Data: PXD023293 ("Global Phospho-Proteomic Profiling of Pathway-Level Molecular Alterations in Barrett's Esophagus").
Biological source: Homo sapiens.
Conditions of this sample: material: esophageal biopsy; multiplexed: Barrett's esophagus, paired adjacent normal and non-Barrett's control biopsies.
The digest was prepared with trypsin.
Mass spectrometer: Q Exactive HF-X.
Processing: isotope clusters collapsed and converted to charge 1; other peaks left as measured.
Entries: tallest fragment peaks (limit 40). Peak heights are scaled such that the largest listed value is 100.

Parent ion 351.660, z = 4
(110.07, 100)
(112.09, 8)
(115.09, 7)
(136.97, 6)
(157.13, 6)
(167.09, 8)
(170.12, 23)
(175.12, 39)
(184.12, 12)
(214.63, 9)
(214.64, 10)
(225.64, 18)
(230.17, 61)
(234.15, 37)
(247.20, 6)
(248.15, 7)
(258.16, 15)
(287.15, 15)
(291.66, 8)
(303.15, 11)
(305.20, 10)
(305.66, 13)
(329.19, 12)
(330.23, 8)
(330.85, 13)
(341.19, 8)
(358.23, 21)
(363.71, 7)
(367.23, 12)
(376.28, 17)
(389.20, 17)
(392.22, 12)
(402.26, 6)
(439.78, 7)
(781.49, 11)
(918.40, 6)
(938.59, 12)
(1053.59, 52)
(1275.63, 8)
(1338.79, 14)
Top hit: [TMT6plex]-QHDM[Oxidation]GHM[Oxidation]MR
Confidence: 40%
Could also be: [TMT6plex]-QHDM[Oxidation]GHMM[Oxidation]R, probability 30%; [TMT6plex]-QHDMGHM[Oxidation]M[Oxidation]R, probability 25%
These differ only in where the modification sits.
Organism: Homo sapiens
Labelled peaks, taking the likeliest candidate:
mz,ion
110.07,immonium H
230.17,cleaved tag
175.12,y1
358.23,b1
389.20,y3-CH4SO
305.66,b3(2+)
330.23,a1
112.09,immonium R-NH3
248.15,b2(2+)